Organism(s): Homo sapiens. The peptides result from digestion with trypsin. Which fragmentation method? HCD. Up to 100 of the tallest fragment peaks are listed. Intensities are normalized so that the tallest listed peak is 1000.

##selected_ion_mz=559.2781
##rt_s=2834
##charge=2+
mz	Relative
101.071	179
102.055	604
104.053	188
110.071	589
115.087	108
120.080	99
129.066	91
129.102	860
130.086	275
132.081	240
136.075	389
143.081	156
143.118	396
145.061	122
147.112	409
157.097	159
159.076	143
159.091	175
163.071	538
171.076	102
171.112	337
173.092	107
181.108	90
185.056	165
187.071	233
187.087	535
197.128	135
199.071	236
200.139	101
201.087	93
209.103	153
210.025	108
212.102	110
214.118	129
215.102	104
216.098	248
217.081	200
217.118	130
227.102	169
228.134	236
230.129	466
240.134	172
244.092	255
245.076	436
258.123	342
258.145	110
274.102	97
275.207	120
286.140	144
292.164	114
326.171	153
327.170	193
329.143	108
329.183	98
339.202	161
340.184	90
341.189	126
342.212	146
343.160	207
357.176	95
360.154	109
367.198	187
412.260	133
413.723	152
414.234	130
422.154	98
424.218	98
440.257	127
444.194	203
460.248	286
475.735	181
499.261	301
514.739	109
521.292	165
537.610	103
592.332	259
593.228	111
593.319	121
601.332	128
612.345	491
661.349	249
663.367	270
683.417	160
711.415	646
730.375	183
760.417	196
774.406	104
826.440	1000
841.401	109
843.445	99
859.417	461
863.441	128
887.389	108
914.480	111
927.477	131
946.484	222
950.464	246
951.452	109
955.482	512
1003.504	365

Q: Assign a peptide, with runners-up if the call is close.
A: AGRVDLVDESG
Assignment confidence: confident, 99%
Next best: none found

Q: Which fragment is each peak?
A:
826.440	b8
711.415	b7
102.055	Imm-E
163.071	y2
955.482	b9
612.345	b6
499.261	b5
101.071	a2
683.417	a7
413.723	b8++
145.061	y2-H2O
274.102	y3-H2O
129.066	b2

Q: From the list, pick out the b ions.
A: b2, b5, b6, b7, b8 and b9.